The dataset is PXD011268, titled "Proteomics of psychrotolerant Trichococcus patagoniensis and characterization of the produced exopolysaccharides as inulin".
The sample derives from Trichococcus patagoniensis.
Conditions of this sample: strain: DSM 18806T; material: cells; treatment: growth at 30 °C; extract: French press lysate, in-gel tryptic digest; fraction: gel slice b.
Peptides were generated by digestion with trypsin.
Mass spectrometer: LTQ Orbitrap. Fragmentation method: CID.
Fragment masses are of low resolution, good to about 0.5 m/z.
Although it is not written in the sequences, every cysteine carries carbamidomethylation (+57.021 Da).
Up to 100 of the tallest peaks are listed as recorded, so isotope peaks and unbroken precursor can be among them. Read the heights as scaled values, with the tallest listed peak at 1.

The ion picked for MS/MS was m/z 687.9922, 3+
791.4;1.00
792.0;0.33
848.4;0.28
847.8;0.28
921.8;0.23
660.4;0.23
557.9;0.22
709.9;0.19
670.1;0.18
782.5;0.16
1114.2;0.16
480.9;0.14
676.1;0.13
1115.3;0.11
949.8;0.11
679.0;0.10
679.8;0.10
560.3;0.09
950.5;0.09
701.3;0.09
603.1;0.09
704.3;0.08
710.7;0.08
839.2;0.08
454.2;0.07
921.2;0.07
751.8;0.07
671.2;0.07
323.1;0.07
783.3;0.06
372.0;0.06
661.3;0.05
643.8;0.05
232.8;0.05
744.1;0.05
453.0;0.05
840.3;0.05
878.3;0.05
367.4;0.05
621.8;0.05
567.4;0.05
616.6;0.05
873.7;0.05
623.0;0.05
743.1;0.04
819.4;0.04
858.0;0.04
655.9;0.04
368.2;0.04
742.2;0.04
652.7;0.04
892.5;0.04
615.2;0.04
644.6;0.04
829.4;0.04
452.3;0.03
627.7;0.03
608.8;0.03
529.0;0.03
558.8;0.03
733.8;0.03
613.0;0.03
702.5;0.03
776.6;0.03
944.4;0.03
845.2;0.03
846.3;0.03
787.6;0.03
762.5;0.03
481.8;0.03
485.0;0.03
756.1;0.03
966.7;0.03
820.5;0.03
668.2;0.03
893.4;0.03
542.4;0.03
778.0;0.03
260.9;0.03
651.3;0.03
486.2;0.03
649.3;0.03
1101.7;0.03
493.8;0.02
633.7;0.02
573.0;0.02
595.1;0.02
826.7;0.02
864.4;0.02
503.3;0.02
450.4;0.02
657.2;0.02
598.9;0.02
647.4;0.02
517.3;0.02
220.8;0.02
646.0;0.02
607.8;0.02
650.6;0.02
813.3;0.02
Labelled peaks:
- 503.3: y4
- 560.3: y5
- 603.1: y11²⁺
- 660.4: y12²⁺
- 679.8: b11²⁺
- 701.3: y13-NH3²⁺ or y13-H2O²⁺
- 704.3: y7
- 709.9: y13²⁺
- 782.5: y14-H2O²⁺
- 791.4: y14²⁺
- 819.4: y8
- 820.5: y8 isotope
- 847.8: y15²⁺
- 921.8: y16²⁺
- 949.8: y17²⁺
Peptide matches:
1. YGFIYVDRNDDGSGTLNR: high, 99%
Modified residues: none | Chemical formula: C89H132N26O31 | Monoisotopic mass: 2060.9552 Da | Precursor error: -0.2 ppm | Share of listed intensity explained: 37% | Bonds covered: 11 of 17 | Taxon: Trichococcus patagoniensis